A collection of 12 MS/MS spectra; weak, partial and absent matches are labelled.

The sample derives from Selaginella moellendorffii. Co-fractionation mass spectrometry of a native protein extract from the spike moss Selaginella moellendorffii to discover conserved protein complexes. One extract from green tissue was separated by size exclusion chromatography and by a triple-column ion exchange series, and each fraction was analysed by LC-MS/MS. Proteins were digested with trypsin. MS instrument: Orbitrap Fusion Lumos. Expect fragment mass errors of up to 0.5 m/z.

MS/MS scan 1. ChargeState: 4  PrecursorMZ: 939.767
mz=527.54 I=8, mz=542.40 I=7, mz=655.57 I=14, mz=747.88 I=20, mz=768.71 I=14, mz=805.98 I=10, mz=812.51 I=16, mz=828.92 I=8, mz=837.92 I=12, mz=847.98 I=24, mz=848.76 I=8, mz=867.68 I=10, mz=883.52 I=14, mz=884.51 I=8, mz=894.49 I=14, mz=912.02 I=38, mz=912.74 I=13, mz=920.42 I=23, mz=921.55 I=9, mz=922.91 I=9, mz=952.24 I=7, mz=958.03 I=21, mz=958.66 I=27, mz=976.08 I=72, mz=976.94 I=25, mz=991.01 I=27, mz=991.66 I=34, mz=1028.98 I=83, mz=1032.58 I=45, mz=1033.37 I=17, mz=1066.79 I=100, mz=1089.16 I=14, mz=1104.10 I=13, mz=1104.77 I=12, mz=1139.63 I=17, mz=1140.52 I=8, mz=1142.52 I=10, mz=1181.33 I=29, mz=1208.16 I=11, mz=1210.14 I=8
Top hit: QSDDIILVIDEVHTLIGAGAAEGAIDAAN[+0.9840]ILKPALAR at M+1
Reliability: highly likely, 90%
Could also be: none close
Fragment ions:
| m/z | ion |
|---|---|
| 527.54 | y5 |
| 542.40 | b5-NH3 |
| 655.57 | y6 |
| 768.71 | y7 |
| 805.98 | y25+++ |
| 812.51 | y16++ |
| 847.98 | y17++ |
| 883.52 | y18++ |
| 912.02 | y19++ |
| 920.42 | y28+++ |
| 958.03 | y29+++ or b18-H2O++ |
| 976.08 | y21++ |
| 991.01 | y30+++ |
| 1028.98 | y31+++ |
| 1032.58 | y22++ |
| 1066.79 | b21++ |
| 1089.16 | y23++ |
| 1104.10 | y33+++ |
| 1139.63 | y24++ |
| 1142.52 | y34+++ |
| 1208.16 | y25++ |
| 1210.14 | y36+++ |

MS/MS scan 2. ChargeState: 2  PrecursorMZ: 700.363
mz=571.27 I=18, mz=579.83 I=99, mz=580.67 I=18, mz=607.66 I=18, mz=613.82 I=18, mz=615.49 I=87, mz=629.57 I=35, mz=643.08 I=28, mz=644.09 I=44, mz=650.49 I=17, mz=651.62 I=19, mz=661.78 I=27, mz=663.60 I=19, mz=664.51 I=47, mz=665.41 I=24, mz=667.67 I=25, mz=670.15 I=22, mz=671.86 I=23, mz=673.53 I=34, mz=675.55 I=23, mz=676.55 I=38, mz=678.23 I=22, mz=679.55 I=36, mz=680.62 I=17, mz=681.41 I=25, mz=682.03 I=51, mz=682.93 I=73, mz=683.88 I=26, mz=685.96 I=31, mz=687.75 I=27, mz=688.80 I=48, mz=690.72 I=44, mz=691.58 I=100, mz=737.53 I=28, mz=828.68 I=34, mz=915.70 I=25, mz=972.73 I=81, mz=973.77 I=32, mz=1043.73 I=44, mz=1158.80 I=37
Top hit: LGAN[+0.9840]AGSAQGPTGLGK
Reliability: almost certain, 98%
Could also be: none close
Fragment ions:
| m/z | ion |
|---|---|
| 615.49 | y14++ |
| 629.57 | y7 |
| 644.09 | y15++ |
| 691.58 | prec-H2O++ |
| 828.68 | y9 |
| 915.70 | y10 |
| 972.73 | y11 |
| 973.77 | y11 iso1 |
| 1043.73 | y12 |
| 1158.80 | y13 |

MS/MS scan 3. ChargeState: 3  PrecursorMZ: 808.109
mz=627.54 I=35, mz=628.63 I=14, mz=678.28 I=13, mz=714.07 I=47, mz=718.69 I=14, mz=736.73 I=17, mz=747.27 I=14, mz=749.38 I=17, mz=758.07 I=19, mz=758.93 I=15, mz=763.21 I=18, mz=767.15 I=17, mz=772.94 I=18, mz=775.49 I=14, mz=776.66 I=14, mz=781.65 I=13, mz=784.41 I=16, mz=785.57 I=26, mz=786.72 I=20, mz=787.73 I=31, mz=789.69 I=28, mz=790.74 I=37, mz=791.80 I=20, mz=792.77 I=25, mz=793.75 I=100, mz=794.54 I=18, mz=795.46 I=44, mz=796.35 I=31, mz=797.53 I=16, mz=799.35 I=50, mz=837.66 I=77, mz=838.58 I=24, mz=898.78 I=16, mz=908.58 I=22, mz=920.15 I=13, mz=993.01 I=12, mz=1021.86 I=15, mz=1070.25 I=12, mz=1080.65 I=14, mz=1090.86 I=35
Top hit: LGLPPEEPKPADQAAAPLAAPAAAR
Reliability: less likely, 30%
Could also be: none close
Fragment ions:
| m/z | ion |
|---|---|
| 627.54 | y7 |
| 628.63 | y7 iso1 |
| 758.07 | b15++ |
| 793.75 | b16++ |
| 795.46 | y17++ |
| 837.66 | y9 |
| 838.58 | y9 iso1 |
| 898.78 | b18++ |
| 908.58 | y10 or y19++ |
| 1021.86 | y21++ |
| 1070.25 | y22++ |

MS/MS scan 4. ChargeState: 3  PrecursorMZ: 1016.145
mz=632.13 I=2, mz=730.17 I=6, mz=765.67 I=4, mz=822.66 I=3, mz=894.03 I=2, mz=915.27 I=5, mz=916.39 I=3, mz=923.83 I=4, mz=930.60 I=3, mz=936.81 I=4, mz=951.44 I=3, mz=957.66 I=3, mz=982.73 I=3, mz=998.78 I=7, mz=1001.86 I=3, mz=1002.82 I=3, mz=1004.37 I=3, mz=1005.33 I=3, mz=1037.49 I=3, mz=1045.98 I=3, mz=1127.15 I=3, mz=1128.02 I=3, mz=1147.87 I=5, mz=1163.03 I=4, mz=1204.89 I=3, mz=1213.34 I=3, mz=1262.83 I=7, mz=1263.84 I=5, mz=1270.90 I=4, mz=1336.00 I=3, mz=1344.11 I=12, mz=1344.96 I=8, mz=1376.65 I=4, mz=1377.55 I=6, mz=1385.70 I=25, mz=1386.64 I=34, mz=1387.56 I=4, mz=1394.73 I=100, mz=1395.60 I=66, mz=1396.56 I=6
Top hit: GPLENLSDHLADPVANNAW[+3.9949]AYATNFTPGS
Reliability: less likely, 35%
Could also be: none close
Fragment ions:
| m/z | ion |
|---|---|
| 1127.15 | b21++ |
| 1344.11 | b25++ |
| 1386.64 | y13-NH3 |
| 1387.56 | y13-NH3 iso1 |

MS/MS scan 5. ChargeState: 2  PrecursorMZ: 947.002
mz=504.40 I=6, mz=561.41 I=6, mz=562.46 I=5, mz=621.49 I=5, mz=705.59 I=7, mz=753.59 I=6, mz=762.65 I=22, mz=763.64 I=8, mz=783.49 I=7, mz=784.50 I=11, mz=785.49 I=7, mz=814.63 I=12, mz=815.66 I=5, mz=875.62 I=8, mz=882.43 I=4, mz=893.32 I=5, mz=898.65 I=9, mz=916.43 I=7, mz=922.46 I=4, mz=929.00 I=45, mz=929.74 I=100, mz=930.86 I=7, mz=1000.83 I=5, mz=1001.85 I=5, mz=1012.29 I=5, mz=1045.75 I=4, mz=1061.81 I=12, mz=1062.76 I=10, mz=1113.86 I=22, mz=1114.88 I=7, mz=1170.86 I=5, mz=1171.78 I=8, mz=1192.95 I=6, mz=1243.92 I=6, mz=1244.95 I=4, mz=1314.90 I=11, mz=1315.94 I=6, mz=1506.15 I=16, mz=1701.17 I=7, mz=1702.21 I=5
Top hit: QIIAEYIWIGGSGTDIR at M+1
Reliability: almost certain, 99%
Could also be: none close
Fragment ions:
| m/z | ion |
|---|---|
| 504.40 | y4 |
| 561.41 | y5 |
| 705.59 | y7 |
| 762.65 | y8 |
| 763.64 | y8 iso1 |
| 814.63 | b7-NH3 |
| 815.66 | b7-NH3 iso1 |
| 875.62 | y9 |
| 1000.83 | b8-NH3 |
| 1061.81 | y10 |
| 1113.86 | b9-NH3 |
| 1114.88 | b9-NH3 iso1 |
| 1170.86 | b10-NH3 |
| 1314.90 | b12-NH3 |
| 1315.94 | b12-NH3 iso1 |
| 1701.17 | b16-NH3 |
| 1702.21 | b16-NH3 iso1 |

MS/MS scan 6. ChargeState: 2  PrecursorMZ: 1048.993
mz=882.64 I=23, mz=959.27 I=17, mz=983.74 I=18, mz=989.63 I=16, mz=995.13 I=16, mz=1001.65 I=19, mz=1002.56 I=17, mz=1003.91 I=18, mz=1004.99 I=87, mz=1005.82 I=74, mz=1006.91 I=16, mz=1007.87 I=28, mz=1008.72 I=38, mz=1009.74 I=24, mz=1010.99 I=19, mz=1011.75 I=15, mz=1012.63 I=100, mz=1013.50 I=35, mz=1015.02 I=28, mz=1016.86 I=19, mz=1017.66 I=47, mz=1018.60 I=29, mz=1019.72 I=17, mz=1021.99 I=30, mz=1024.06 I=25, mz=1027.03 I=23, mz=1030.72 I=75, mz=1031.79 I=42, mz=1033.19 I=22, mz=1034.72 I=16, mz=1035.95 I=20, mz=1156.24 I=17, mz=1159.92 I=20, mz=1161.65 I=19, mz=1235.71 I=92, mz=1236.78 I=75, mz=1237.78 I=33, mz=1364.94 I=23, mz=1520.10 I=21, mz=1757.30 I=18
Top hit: SSVLMDVKPWDDETDMVK at M+2
Reliability: about even, 40%
Could also be: none close
Fragment ions:
| m/z | ion |
|---|---|
| 1235.71 | y10 |
| 1236.78 | y10 iso1 |

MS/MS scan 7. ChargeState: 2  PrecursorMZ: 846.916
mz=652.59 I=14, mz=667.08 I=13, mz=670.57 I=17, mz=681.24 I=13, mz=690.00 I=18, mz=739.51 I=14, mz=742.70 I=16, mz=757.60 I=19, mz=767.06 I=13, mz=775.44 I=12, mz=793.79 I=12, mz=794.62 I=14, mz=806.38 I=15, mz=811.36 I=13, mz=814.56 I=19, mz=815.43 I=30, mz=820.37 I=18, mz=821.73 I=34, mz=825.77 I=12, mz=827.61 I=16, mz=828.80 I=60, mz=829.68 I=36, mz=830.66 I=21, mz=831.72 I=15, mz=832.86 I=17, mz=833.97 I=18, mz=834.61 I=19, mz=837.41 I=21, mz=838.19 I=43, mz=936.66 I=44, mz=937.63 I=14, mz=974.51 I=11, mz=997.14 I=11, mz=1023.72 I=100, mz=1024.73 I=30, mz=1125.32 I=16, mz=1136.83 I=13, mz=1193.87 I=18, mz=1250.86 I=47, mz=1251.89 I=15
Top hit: SGGIQGGISN[+0.9840]GETIVM[+15.9949]R
Reliability: highly likely, 85%
Could also be: none close
Fragment ions:
| m/z | ion |
|---|---|
| 652.59 | b8-H2O |
| 670.57 | b8 |
| 690.00 | y13++ |
| 739.51 | b9-H2O |
| 757.60 | b9 |
| 821.73 | y7 |
| 838.19 | prec-H2O++ |
| 936.66 | y8 |
| 937.63 | y8 iso1 |
| 1023.72 | y9 |
| 1024.73 | y9 iso1 |
| 1136.83 | y10 |
| 1193.87 | y11 |
| 1250.86 | y12 |
| 1251.89 | y12 iso1 |

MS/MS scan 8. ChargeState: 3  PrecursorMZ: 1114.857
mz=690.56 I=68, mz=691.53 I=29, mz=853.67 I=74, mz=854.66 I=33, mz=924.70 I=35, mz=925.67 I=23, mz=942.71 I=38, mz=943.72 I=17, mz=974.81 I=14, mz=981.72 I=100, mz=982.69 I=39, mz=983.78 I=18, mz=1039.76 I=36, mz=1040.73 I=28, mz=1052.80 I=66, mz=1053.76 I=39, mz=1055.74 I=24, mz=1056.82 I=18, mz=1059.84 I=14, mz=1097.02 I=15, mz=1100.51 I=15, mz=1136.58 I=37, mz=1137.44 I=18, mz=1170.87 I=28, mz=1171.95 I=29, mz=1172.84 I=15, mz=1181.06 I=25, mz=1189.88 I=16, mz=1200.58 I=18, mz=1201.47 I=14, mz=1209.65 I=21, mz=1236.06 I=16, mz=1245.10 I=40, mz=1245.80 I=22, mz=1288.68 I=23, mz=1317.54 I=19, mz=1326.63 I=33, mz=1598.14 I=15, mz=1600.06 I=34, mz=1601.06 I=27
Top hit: AEATDVAN[+0.9840]AVLDGSDAVMLSGETAAGAYPEM[+15.9949]AVK at M+1
Reliability: highly likely, 90%
Could also be: none close
Fragment ions:
| m/z | ion |
|---|---|
| 690.56 | y6 |
| 691.53 | y6 iso1 |
| 853.67 | y7 |
| 854.66 | y7 iso1 |
| 924.70 | y8 |
| 981.72 | y9 |
| 982.69 | y9 iso1 |
| 1039.76 | b11-NH3 |
| 1040.73 | b11-NH3 iso1 |
| 1052.80 | y10 |
| 1053.76 | y10 iso1 |
| 1059.84 | b22++ |
| 1209.65 | b26++ |
| 1245.10 | b27++ |
| 1326.63 | b28++ |

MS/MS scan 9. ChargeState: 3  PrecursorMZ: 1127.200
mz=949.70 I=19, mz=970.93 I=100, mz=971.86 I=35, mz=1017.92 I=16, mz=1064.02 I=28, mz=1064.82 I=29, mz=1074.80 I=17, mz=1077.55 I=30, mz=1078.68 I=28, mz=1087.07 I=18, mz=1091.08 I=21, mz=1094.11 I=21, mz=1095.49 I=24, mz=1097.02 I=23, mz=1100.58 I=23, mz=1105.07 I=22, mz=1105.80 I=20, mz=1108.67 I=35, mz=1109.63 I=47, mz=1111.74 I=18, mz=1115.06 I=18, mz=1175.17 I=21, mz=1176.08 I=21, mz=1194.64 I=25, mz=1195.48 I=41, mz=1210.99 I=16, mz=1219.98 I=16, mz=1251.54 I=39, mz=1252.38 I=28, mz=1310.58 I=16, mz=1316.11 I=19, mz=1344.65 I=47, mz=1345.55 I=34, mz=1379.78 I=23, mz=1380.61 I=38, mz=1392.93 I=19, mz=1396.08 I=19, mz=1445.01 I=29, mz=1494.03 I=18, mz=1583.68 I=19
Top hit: VLDYEAGEIDFGEPGTN[+0.9840]GQHSFYQLIHQGR at M+1
Reliability: more likely than not, 70%
Could also be: VLDYEAGEIDFGEPGTNGQHSFYQLIHQ[+0.9840]GR at M+1 - less likely, 5%; VLDYEAGEIDFGEPGTNGQ[+0.9840]HSFYQLIHQGR at M+1 - less likely, 5%; VLDYEAGEIDFGEPGTNGQHSFYQ[+0.9840]LIHQGR at M+1 - less likely, 5%
Fragment ions, assuming the first:
| m/z | ion |
|---|---|
| 970.93 | y17++ |
| 1017.92 | y27+++ |
| 1064.02 | y19++ |
| 1077.55 | a10 |
| 1094.11 | y29+++ |
| 1100.58 | b21-H2O++ |
| 1109.63 | b21++ |
| 1195.48 | y21++ |
| 1251.54 | y22++ |
| 1316.11 | y23++ |
| 1344.65 | y24++ |
| 1380.61 | y25++ |
| 1445.01 | y26++ |
| 1583.68 | y28++ |

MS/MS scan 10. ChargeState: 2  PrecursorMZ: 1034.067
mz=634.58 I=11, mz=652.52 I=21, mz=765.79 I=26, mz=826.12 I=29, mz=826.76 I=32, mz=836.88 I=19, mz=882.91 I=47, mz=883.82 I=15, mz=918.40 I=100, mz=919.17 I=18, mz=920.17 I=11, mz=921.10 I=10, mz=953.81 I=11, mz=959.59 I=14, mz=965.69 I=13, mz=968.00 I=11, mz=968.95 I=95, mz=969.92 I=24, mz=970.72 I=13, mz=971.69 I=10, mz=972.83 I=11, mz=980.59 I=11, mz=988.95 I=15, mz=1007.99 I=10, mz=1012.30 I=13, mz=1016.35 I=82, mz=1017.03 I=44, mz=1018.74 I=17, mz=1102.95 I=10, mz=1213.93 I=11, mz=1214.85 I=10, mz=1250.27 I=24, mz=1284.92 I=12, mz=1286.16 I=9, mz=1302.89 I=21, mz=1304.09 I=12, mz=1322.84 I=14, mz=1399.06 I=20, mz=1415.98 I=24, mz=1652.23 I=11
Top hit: AGSPLLIIAEDIEQEALATL
Reliability: highly likely, 90%
Could also be: none close
Fragment ions:
| m/z | ion |
|---|---|
| 634.58 | b7-H2O |
| 652.52 | b7 |
| 765.79 | b8 |
| 836.88 | b9 |
| 965.69 | b10 |
| 1102.95 | y10 |
| 1284.92 | y12-H2O |
| 1302.89 | y12 |
| 1304.09 | y12 iso1 |
| 1322.84 | b13 |
| 1415.98 | y13 |

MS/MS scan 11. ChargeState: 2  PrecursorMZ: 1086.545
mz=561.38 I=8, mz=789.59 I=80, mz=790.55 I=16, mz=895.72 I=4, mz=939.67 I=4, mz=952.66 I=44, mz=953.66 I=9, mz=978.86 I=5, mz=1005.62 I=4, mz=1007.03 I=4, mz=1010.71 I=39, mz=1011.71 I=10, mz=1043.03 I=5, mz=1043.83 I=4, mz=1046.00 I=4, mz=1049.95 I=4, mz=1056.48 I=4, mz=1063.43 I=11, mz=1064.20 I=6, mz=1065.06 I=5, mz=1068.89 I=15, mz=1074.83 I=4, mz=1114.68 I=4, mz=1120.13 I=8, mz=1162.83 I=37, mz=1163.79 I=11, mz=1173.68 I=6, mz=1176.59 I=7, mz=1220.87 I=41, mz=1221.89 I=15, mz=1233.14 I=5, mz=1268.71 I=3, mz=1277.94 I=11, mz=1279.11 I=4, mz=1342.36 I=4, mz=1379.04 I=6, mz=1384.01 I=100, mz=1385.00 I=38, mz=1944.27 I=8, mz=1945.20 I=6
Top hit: IAGGPLGEVTDPIYPGGSFDPL
Reliability: highly likely, 90%
Could also be: none close
Fragment ions:
| m/z | ion |
|---|---|
| 561.38 | y5-NH3 |
| 789.59 | y8 |
| 790.55 | y8 iso1 |
| 895.72 | b10 |
| 952.66 | y9 |
| 953.66 | y9 iso1 |
| 1010.71 | b11 |
| 1011.71 | b11 iso1 |
| 1162.83 | y11 |
| 1163.79 | y11 iso1 |
| 1220.87 | b13 |
| 1221.89 | b13 iso1 |
| 1277.94 | y12 |
| 1279.11 | y12 iso1 |
| 1379.04 | y13 |
| 1384.01 | b14 |
| 1385.00 | b14 iso1 |
| 1944.27 | b20 |
| 1945.20 | b20 iso1 |

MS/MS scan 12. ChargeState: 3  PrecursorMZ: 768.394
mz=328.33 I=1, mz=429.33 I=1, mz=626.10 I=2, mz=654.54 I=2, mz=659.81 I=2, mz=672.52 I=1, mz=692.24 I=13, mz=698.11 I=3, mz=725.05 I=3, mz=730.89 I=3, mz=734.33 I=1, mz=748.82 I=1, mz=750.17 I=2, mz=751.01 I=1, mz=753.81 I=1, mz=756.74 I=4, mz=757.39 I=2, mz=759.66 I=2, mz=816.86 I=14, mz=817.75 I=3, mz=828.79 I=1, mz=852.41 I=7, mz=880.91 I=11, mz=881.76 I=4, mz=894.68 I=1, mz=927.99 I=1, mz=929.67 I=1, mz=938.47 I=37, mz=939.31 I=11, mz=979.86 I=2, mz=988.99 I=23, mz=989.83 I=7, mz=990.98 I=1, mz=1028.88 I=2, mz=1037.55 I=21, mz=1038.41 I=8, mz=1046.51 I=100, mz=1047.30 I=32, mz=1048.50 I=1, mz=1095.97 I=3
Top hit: unknown